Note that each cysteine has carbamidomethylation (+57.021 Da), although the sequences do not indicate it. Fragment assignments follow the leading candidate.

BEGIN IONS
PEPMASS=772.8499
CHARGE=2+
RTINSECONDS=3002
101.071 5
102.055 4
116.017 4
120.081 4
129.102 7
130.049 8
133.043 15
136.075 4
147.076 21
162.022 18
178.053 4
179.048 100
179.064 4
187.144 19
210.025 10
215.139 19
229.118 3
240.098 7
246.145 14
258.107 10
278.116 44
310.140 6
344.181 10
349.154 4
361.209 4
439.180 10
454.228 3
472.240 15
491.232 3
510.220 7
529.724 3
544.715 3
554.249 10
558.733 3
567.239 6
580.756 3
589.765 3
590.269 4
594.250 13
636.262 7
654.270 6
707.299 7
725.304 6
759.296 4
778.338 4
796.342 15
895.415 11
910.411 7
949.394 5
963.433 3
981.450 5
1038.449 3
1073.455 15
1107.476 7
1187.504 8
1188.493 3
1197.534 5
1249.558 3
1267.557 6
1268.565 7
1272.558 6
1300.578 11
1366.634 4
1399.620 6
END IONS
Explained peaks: {"179.05": "y1 +C", "278.12": "y2 +V", "349.15": "y3 +A", "1073.46": "y11", "215.14": "b2 +TL", "344.18": "b3 +E", "472.24": "b4 +Q", "910.41": "b8", "981.45": "b9 +A", "1366.63": "b14", "454.23": "b4-H2O", "963.43": "b9-H2O", "1249.56": "b13-H2O", "187.14": "a2", "240.10": "int(EQ-H2O)", "258.11": "int(EQ)", "310.14": "int(PPD)", "439.18": "int(PPDE)", "510.22": "int(PPDEA)", "567.24": "int(PPDEAG)", "101.07": "immonium Q", "102.06": "immonium E", "133.04": "immonium C(cam)"}
Putative peptide: TLEQPPDEAGSAAVC
Probability correct: 99%
Modifications: only the fixed ones; Elemental formula: C63H101N17O26S; Calculated mass: 1543.6824 Da; Protein: Fascin (FSCN1, Q16658); Position in protein: 47-61; Observed mass: 1543.685 Da

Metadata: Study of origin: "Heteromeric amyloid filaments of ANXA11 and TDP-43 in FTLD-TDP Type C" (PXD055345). The analysed material came from Homo sapiens. Sample conditions: material: prefrontal cortex, sarkosyl-insoluble filament extract; clinical group: FTLD-TDP type C; extract: sarkosyl-insoluble, chymotrypsin digest; fraction: 1. For digestion, chymotrypsin was used. Instrument: Q Exactive Plus; fragmentation: HCD.